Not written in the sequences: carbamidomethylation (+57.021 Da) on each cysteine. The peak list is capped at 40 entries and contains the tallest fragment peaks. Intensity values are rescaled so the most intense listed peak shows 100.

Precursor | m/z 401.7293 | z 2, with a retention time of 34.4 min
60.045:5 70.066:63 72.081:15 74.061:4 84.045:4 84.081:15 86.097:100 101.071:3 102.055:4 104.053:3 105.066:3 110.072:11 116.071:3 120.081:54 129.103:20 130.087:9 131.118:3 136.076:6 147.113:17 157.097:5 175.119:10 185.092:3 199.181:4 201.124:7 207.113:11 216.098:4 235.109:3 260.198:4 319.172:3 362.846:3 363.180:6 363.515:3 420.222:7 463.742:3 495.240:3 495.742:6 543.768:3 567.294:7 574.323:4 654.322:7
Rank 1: SQVPMIK, fair, 70%; alternatively SPMINLK, speculative, 5%; alternatively something unlisted, speculative, 25%
More than one peptide fits the precursor and some of the fragments.
Observed mass: 801.444 Da
Matched peaks (best match): {"a1": 60.045, "immonium P": 70.066, "immonium V": 72.081, "immonium Q-NH3": 84.045, "immonium K-NH3": 84.081, "immonium L/I": 86.097, "immonium Q": 101.071, "immonium M": 104.053, "y1-H2O": 129.103, "y1-NH3": 130.087, "y1": 147.113, "b2": 216.098, "y2": 260.198}

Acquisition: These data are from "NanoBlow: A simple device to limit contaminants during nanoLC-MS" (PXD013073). The sample material stems from Mus musculus. Sample conditions: material: brain tryptic digest; dose: 100 ng peptide injected. Proteins were subjected to digestion with trypsin. Data were collected with HCD fragmentation on Q Exactive.